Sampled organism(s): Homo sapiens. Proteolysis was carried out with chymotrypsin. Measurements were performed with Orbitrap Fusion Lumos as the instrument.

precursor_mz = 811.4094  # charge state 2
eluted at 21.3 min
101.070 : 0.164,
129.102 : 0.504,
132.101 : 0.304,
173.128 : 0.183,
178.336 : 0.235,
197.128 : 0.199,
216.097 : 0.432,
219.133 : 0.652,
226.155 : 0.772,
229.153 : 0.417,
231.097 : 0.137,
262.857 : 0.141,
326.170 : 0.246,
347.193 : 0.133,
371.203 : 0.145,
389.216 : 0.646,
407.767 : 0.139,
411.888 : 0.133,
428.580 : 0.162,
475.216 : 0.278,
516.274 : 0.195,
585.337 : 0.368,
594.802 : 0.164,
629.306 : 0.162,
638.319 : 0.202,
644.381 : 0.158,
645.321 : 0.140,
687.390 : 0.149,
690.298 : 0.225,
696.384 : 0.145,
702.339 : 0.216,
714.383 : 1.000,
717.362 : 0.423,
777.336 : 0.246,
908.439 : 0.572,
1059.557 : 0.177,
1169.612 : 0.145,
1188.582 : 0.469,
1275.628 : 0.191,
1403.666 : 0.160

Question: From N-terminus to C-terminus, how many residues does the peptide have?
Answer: 14 residues.

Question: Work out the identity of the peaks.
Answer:
| m/z | ion |
|---|---|
| 132.101 | y(1) +L |
| 219.133 | y(2) +S |
| 347.193 | y(3) +Q |
| 908.439 | y(8) |
| 226.155 | b(2) +PK |
| 389.216 | b(3) +Y |
| 585.337 | b(5) +PV |
| 714.383 | b(6) +E |
| 1059.557 | b(9) +PFT |
| 1188.582 | b(10) +E |
| 594.802 | b(10)^2+ |
| 1275.628 | b(11) +S |
| 638.319 | b(11)^2+ |
| 1403.666 | b(12) +Q |
| 702.339 | b(12)^2+ |
| 371.203 | b(3)-18 |
| 696.384 | b(6)-18 |
| 629.306 | b(11)-18^2+ |
| 197.128 | int PV |
| 216.097 | int SQ |
| 231.097 | int TE |
| 326.170 | int PVE |
| 101.070 | immonium Q |

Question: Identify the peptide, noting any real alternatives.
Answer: PKYPVEPFTESQSL [confident, 99%]

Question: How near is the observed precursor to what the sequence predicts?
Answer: Taking 811.4090 as the calculated m/z, the error equals +0.4 ppm.

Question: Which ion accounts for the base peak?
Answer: m/z 714.383 is due to b(6), that is, the first 6 residues (PKYPVE), charge 1+.

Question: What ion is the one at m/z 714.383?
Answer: m/z 714.383 = b(6); the first 6 residues (PKYPVE), charge 1+.